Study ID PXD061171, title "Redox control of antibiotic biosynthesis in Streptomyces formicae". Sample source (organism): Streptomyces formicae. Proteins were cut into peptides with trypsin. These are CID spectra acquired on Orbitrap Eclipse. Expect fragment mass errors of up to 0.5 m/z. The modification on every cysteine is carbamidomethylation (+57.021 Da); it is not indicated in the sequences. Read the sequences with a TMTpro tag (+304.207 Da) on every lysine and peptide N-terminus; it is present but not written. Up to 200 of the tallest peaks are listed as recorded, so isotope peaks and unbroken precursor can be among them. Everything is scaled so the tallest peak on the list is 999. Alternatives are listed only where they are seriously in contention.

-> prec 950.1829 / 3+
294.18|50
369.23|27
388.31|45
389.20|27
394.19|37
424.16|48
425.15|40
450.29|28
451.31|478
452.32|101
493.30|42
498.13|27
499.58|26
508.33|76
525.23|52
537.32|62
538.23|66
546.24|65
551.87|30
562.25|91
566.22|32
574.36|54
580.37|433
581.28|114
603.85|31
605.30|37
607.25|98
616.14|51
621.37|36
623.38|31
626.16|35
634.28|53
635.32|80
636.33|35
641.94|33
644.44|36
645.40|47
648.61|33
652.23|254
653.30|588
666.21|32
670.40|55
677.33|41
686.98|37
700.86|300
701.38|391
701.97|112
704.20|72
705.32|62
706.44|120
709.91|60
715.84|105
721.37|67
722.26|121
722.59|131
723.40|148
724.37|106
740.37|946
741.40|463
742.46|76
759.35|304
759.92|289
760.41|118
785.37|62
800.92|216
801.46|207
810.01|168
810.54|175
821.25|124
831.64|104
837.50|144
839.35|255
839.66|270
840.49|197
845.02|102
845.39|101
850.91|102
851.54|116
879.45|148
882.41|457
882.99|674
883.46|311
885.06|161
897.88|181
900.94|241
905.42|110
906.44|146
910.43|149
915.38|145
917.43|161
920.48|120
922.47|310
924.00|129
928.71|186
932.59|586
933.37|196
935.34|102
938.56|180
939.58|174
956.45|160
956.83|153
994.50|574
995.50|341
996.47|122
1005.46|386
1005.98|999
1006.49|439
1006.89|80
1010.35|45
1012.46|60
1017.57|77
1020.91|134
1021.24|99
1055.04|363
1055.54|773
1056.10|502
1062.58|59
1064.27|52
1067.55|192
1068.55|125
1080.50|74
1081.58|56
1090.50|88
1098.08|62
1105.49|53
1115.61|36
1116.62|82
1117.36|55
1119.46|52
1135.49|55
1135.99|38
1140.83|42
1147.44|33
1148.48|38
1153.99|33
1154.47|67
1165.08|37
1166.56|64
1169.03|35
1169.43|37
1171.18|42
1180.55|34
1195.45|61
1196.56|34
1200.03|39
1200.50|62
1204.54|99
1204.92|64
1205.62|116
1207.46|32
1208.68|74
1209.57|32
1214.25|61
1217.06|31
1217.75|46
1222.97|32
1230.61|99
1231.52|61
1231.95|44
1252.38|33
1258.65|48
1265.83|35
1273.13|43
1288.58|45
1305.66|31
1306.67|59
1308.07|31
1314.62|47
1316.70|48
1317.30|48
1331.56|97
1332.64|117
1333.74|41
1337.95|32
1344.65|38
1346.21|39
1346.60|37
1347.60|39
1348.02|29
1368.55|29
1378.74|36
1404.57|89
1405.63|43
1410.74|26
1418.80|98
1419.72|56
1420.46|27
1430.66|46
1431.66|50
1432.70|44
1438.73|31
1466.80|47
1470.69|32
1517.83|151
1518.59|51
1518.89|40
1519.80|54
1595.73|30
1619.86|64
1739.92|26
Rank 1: PTAEGAYPITLVTYEVVCEK
Posterior probability: 0.99
Alternatives: none
Chemical formula: C117[13C]14H208N24[15N]4O39S; Calculated mass: 2847.5225 Da; Precursor mass error: +1.5 ppm; Share of listed intensity explained: 39%; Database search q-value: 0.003; Species: Streptomyces formicae; Measured neutral mass: 2847.527 Da; Residues the ladder does not order: P1-A3, E4-Y7
Identified fragments: 451.31 = y1 | 580.37 = y2 | 740.37 = y3 | 839.35 = y4 | 938.56 = y5 | 1067.55 = y6 | 1230.61 = y7 | 1331.56 = y8 | 1430.66 = y9 | 715.84 = y9++ | 879.45 = y12++ | 574.36 = b3 | 994.50 = b7 | 1204.54 = b9 | 1305.66 = b10 | 653.30 = b10++ | 1418.80 = b11 | 1517.83 = b12 | 759.35 = b12++ | 810.01 = b13++ | 956.45 = b15++ | 1005.98 = b16++ | 1055.54 = b17++ | 723.40 = y3-NH3 | 920.48 = y5-H2O | 700.86 = b11-H2O++ | 800.92 = b13-H2O++ | 882.41 = b14-H2O++ | 452.32 = y1 isotope | 581.28 = y2 isotope | 741.40 = y3 isotope | 995.50 = b7 isotope | 1068.55 = y6 isotope | 1231.52 = y7 isotope | 1419.72 = b11 isotope | 1431.66 = y9 isotope